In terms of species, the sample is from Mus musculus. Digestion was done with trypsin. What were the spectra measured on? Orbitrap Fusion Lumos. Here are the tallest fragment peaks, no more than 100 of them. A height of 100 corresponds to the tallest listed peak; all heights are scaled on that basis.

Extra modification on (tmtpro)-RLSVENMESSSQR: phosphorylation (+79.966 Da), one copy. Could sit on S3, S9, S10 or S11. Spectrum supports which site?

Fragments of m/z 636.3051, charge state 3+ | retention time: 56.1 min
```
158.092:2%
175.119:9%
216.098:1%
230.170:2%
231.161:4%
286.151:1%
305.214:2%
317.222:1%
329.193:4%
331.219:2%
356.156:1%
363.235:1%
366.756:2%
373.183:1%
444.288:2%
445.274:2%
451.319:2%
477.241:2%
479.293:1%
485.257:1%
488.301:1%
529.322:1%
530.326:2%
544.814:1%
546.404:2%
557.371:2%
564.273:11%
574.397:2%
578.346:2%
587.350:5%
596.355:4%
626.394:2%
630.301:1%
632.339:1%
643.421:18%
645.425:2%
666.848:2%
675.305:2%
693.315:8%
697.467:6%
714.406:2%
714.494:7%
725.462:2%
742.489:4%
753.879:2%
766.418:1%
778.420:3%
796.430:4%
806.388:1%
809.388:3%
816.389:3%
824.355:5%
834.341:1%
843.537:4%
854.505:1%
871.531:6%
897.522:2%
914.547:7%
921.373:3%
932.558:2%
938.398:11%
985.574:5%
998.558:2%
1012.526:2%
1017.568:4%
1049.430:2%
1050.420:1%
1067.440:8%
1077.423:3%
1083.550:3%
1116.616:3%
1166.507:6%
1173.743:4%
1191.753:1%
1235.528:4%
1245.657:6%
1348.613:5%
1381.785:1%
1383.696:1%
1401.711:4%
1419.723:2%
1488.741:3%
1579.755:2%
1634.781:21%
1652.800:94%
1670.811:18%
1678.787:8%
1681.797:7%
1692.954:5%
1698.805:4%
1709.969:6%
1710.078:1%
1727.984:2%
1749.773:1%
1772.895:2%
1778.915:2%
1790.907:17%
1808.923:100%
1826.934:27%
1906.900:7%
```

It is S3, and not S9, that fits y5 at 564.273, y6 at 693.315 and y8 at 938.398. The evidence from y5 at 564.273, y6 at 693.315 and y8 at 938.398 fits S3 and not S10. Compatible with y5 at 564.273, y6 at 693.315 and y8 at 938.398: S3. Not compatible: S11. The modification sits at S3, so the peptide is (tmtpro)-RLS(ph)VENMESSSQR.

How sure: 0.99
Peak labels:
643.421: b3-H3PO4
564.273: y5
938.398: y8
175.119: y1
693.315: y6
1067.440: y9
1906.900: parent
1166.507: y10
871.531: b5-H3PO4
1245.657: b8-H3PO4
824.355: y7
985.574: b6-H3PO4
1348.613: y12-H3PO4
231.161: b1^2+
1235.528: y11-H3PO4
742.489: b4-H3PO4
921.373: y8-NH3
1116.616: b7-H3PO4
1083.550: b6
1049.430: y9-H2O
477.241: y4
546.404: a2
557.371: b2-NH3
158.092: y1-NH3
753.879: b11-H3PO4^2+
574.397: b2
1419.723: b10-H3PO4
305.214: cleaved tag
675.305: y6-H2O
666.848: b9-H3PO4^2+
1050.420: y9-NH3
485.257: b5^2+
373.183: y3-NH3
286.151: y2-NH3
630.301: parent-H2O^3+